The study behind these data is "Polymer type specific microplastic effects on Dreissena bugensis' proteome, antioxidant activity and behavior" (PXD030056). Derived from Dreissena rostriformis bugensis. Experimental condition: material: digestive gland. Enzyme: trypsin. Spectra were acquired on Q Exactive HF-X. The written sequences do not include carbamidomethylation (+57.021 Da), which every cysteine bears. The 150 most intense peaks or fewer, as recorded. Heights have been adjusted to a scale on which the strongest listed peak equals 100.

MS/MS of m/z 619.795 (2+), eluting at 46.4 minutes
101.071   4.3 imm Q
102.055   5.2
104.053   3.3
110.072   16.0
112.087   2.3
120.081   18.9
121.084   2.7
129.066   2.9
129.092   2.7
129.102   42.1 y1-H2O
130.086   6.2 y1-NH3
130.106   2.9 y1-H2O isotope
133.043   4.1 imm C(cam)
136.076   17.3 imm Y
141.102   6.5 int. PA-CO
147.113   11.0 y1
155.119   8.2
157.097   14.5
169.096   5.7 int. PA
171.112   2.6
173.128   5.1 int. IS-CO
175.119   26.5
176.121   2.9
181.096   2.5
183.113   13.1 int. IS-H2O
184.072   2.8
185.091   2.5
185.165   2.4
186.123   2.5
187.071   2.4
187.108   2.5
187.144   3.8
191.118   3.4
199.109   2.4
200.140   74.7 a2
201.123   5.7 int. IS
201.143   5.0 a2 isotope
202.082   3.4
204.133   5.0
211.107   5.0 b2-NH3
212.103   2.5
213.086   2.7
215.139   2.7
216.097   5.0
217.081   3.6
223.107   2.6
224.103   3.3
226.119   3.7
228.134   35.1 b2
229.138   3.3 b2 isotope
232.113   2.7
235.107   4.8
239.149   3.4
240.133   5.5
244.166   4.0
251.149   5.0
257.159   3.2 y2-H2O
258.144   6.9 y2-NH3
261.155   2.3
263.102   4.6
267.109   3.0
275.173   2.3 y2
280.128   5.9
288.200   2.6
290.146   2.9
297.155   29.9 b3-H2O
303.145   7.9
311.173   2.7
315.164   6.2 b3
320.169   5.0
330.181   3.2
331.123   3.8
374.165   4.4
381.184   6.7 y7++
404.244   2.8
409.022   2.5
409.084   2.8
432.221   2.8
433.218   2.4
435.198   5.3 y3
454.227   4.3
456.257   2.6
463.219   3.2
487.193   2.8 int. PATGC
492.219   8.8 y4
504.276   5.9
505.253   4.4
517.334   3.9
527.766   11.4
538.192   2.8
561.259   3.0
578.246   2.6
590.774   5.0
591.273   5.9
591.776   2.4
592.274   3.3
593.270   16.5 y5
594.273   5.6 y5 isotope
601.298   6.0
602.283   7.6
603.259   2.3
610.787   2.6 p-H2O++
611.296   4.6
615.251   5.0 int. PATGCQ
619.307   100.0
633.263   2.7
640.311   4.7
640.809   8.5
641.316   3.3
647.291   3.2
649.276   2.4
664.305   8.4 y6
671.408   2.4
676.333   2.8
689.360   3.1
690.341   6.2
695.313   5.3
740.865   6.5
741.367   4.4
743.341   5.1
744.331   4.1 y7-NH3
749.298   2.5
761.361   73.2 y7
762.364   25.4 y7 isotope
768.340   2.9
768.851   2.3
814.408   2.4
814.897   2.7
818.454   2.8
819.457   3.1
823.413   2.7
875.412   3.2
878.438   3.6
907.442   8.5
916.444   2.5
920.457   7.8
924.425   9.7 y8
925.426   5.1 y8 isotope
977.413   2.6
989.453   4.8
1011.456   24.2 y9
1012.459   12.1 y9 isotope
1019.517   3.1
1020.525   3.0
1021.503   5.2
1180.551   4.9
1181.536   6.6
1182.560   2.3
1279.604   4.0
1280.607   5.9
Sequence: NISYPATGCQK
Match probability: 99%
Modified residues: only the fixed ones
Elemental formula: C52H83N15O18S
Cleavages seen: 9 of 10
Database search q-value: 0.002
Protein: 40S ribosomal protein S6 (DPMN_110450, A0A9D4KD07)
Protein positions: 4-14
Measured neutral mass: 1237.575 Da
Specificity: one end was not made by the enzyme
Order not fixed by the main ion series: N1-I2